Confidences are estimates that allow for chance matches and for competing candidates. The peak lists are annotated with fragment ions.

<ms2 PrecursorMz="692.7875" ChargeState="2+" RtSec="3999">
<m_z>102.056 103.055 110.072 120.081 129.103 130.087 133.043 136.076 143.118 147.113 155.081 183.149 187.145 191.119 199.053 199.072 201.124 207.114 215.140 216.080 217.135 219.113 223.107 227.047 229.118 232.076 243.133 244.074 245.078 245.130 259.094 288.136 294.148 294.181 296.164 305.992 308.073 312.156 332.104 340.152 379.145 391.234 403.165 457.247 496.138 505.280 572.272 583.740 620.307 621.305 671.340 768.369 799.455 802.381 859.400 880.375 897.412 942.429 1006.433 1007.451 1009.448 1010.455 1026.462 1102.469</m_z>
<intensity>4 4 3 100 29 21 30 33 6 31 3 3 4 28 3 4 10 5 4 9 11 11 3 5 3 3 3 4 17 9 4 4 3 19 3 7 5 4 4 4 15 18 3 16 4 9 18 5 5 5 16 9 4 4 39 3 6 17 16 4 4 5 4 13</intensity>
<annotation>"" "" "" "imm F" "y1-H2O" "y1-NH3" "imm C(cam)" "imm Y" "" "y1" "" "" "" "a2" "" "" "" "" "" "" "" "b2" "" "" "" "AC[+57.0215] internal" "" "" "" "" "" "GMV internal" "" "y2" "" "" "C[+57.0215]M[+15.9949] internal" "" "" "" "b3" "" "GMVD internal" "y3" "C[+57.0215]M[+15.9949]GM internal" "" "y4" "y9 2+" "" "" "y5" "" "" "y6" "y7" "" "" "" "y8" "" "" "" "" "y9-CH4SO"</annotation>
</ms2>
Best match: FAC[+57.0215]M[+15.9949]GMVDYFK
P(correct): 0.99
Close rivals: none found
Modified residues: carbamidomethylation on C3 and oxidation on M4
Calculated monoisotopic mass: 1383.5662 Da
Bond coverage: 9 of 10
Source protein: GTP cyclohydrolase 1 type 2 homolog (CD630_06720, Q189L6)
Neutral mass: 1383.560 Da

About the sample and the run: Taxonomy: Clostridioides difficile 630. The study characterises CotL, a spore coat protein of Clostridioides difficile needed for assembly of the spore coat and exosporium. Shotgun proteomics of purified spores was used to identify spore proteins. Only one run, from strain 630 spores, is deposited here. The sample: strain: 630; material: spores; extract: total spore proteins, urea 8 M. Digestion protease: trypsin. Recorded with HCD fragmentation (instrument: Q Exactive HF).